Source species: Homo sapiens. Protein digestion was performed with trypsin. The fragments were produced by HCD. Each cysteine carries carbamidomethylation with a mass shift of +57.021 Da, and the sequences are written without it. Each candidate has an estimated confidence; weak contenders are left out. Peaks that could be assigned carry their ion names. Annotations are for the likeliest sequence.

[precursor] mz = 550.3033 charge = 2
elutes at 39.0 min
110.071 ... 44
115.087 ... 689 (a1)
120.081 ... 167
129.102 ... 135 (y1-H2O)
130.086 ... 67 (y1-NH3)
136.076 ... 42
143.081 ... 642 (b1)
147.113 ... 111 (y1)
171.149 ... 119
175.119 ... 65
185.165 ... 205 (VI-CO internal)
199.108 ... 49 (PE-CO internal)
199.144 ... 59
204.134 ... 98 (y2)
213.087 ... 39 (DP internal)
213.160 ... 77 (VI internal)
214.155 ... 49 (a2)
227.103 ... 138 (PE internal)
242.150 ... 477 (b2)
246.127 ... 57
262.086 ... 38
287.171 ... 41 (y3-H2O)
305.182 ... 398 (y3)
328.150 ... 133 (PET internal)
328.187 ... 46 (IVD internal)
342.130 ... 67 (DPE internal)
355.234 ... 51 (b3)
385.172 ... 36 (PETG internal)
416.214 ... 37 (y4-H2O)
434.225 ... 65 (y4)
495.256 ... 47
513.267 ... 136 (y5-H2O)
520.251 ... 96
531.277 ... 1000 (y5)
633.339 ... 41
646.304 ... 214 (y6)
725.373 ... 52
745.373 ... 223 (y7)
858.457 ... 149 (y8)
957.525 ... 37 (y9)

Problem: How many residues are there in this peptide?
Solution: Length: 10 residues.

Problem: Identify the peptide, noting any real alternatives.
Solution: {"(carb)-VVIVDPETGK": 0.99}